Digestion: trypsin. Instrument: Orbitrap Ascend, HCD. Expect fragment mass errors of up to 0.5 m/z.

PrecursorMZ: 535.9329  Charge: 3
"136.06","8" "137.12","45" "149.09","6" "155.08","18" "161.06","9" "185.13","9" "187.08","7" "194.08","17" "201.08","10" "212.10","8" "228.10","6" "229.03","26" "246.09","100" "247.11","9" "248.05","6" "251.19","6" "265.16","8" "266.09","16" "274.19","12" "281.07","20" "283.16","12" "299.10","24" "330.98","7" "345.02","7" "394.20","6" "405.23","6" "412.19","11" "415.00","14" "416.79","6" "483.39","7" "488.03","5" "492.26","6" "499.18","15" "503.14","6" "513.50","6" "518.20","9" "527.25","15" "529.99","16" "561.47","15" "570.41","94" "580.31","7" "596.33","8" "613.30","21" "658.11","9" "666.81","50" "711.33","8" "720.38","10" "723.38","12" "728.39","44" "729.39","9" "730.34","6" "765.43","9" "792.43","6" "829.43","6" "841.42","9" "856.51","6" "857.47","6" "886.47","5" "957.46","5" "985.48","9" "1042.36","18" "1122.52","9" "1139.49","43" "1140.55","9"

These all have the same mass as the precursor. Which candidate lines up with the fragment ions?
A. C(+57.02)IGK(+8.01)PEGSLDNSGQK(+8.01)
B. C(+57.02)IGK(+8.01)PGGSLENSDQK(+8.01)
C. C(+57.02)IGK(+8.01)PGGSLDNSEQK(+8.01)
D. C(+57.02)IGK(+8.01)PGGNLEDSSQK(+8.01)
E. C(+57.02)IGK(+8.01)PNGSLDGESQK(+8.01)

Best fit: C
Matched b and y ions by option: 10 for A, 14 for B, 16 for C, 14 for D and 12 for E.

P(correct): 99%
What each peak is: 137.12: y1-H2O, 155.08: y1, 246.09: a2, 265.16: y2-H2O, 266.09: y2-NH3, 283.16: y2, 394.20: y3-H2O, 412.19: y3, 499.18: y4, 529.99: p-H2O^3+, 561.47: y11-H2O^2+, 570.41: y11^2+, 596.33: y5-NH3, 613.30: y5, 666.81: y13^2+, 711.33: y6-NH3, 723.38: y14^2+, 728.39: y6, 729.39: y6 isotope, 765.43: b8, 841.42: y7, 985.48: y9, 1042.36: y10, 1122.52: y11-NH3, 1139.49: y11, 1140.55: y11 isotope